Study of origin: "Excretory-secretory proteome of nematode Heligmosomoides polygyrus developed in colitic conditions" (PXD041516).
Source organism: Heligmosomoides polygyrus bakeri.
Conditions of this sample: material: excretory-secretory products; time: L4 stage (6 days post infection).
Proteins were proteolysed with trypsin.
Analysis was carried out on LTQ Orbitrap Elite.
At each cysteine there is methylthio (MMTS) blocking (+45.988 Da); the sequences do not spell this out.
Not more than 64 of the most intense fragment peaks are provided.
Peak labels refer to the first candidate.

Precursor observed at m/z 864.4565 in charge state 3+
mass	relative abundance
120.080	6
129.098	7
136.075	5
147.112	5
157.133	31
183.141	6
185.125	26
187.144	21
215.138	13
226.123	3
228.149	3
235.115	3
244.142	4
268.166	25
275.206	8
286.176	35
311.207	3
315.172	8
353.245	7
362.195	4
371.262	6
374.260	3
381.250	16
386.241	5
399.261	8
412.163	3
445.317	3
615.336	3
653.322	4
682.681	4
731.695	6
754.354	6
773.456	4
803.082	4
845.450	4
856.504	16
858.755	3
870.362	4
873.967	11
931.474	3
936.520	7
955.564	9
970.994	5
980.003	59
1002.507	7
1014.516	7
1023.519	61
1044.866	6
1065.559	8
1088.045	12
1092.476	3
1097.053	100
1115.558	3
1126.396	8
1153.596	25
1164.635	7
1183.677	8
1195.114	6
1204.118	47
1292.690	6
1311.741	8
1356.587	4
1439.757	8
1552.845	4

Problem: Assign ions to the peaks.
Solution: 1097.053 y19++; 1023.519 y18++; 980.003 y17++; 1204.118 y21++; 286.176 b3; 157.133 a2; 185.125 b2; 1153.596 y20++; 268.166 b3-H2O; 187.144 internal-IT-CO; 381.250 b4-H2O; 215.138 internal-IT; 1088.045 y19-H2O++; 873.967 y15++; 1065.559 y9; 1439.757 y12; 275.206 y2; 399.261 b4; 936.520 y8; 1164.635 y10; 1014.516 y18-H2O++; 1195.114 y21-H2O++; 120.080 F immonium; 1292.690 y11; 136.075 Y immonium; 147.112 y1; 970.994 y17-H2O++; 773.456 y7; 845.450 b8; 803.082 y21+++; 1552.845 y13; 445.317 y4; 931.474 y16++

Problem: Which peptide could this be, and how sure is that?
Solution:
- AITIFSPDGHLFQVEYAQEAVKK 99%